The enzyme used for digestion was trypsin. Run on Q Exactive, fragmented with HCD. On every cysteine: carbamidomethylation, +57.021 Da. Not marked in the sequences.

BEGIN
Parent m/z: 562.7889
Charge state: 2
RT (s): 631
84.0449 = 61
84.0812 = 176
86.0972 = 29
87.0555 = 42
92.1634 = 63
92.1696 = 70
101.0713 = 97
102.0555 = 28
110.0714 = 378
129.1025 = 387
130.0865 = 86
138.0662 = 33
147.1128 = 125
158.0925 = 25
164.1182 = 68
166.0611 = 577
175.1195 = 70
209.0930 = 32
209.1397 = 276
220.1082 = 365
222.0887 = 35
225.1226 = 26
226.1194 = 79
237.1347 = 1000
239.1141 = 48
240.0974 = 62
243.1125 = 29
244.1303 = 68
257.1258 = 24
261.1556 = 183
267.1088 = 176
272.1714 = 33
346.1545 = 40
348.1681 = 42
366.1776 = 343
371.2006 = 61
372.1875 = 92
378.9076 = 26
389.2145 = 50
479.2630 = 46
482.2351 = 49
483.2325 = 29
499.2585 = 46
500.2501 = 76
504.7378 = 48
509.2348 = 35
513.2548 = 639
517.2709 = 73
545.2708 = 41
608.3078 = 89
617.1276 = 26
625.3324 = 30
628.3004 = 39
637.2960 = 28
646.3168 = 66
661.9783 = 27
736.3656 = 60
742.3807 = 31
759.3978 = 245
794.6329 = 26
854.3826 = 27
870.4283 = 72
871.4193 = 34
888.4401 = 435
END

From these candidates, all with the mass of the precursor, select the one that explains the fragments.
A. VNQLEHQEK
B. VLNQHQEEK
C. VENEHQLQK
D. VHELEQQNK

Result: D, VHELEQQNK.

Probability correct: 99%
Assignments: imm. E-H2O 84.0449, imm. K-NH3 84.0812, imm. L/I 86.0972, imm. N 87.0555, imm. Q 101.0713, imm. E 102.0555, imm. H 110.0714, y1-H2O 129.1025, y1-NH3 130.0865, y1 147.1128, a2 209.1397, b2 237.1347, internal-HE-CO 239.1141, y2-NH3 244.1303, internal-QQ 257.1258, y2 261.1556, internal-HE 267.1088, b3-H2O 348.1681, b3 366.1776, y6-H2O^2 371.2006, y3-NH3 372.1875, y3 389.2145, b4 479.2630, y4-NH3 500.2501, y8-NH3^2 504.7378, internal-HELE 509.2348, y8^2 513.2548, y4 517.2709, b5 608.3078, y5-H2O 628.3004, y5 646.3168, b6 736.3656, y6-NH3 742.3807, y6 759.3978, y7-H2O 870.4283, y7-NH3 871.4193, y7 888.4401